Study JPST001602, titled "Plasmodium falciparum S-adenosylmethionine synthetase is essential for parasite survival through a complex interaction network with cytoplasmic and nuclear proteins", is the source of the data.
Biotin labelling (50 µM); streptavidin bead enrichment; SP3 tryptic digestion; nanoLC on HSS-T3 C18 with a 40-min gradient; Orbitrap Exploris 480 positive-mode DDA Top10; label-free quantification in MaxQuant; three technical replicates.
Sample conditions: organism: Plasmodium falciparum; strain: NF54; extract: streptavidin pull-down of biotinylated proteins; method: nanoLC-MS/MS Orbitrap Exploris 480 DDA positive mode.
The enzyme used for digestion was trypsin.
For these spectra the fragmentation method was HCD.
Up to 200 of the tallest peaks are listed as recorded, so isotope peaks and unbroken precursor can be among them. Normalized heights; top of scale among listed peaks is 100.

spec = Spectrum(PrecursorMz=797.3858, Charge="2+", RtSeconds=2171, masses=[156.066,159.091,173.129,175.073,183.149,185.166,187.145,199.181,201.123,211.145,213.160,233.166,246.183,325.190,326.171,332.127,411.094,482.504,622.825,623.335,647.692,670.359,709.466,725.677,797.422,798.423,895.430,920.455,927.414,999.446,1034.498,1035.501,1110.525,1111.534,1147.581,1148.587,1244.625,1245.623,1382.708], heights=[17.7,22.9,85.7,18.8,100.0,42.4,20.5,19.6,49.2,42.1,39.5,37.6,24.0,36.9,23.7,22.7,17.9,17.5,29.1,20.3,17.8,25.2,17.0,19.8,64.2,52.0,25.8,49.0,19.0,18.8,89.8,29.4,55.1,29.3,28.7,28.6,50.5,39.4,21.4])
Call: DSFPLNSYYNFVK (almost certain)
PTMs: none
Bonds covered: 6 of 12
Neutral mass: 1592.757 Da
Order taken from the database: D1-F3, S7-Y8, Y9-F11, V12-K13
Peaks accounted for:
y2 +VK	246.183
y5 +YNF	670.359
y7 +SY	920.455
y8 +N	1034.498
y9 +L	1147.581
y10 +P	1244.625
y10^2	622.825
b3-H2O	332.127
a2	175.073
int PLN	325.190
y8+i	1035.501
y9+i	1148.587
y10+i	1245.623